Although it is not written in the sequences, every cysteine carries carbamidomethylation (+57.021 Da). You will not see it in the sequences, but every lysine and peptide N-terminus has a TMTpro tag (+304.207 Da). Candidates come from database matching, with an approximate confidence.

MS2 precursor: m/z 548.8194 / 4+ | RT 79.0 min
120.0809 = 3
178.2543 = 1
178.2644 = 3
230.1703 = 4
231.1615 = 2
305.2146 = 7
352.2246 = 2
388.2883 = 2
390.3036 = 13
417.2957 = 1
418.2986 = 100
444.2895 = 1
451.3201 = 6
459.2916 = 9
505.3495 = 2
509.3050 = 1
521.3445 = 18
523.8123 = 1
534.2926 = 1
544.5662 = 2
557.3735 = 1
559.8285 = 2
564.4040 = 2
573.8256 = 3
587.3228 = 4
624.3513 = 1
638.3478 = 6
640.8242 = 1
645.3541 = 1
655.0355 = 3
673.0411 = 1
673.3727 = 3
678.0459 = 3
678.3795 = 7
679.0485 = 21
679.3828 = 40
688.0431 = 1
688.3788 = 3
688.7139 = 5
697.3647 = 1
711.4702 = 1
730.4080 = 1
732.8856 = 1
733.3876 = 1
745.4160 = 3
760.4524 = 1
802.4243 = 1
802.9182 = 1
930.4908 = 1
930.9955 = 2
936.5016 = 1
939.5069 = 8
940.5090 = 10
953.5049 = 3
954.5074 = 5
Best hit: no peptide assigned
Neutral mass: 2191.248 Da

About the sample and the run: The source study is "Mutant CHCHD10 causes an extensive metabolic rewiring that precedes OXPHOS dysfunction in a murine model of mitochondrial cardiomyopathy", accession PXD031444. The sample material stems from Mus musculus. Recorded for this sample: material: heart. The enzyme used for digestion was trypsin. Run on Orbitrap Fusion Lumos, fragmented with HCD.